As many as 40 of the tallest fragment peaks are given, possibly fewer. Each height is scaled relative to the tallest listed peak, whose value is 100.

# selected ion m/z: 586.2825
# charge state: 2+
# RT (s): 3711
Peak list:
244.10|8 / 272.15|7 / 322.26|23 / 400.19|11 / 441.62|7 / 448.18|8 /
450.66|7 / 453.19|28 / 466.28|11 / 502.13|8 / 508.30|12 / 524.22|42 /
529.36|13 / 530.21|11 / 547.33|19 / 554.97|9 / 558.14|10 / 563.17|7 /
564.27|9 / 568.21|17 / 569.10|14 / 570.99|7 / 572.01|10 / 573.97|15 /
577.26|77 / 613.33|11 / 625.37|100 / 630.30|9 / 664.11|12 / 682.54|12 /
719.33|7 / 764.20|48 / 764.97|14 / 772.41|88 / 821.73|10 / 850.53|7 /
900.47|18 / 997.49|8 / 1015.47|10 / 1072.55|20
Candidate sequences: {"VGDQFTAMFR": "99%"}
Formula: C52H78N14O15S | Backbone bonds with an ion: 9 of 9
Fragment matches: 244.10 [a3], 272.15 [b3], 322.26 [y2], 400.19 [b4], 450.66 [y7++], 453.19 [y3], 508.30 [y8++], 524.22 [y4], 529.36 [b5-H2O], 547.33 [b5], 577.26 [precursor-H2O++], 625.37 [y5], 630.30 [b6-H2O], 719.33 [b7], 772.41 [y6], 850.53 [b8], 900.47 [y7], 997.49 [b9], 1015.47 [y8], 1072.55 [y9]

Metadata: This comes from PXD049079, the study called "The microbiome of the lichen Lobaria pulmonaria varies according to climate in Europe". Sample conditions: organism: Lobaria pulmonaria; material: lichen thallus; extract: SDS-PAGE gel band tryptic digest. Protease: trypsin. Instrument used: LTQ Orbitrap Elite. Fragmentation used: CID. Expect fragment mass errors of up to 0.5 m/z.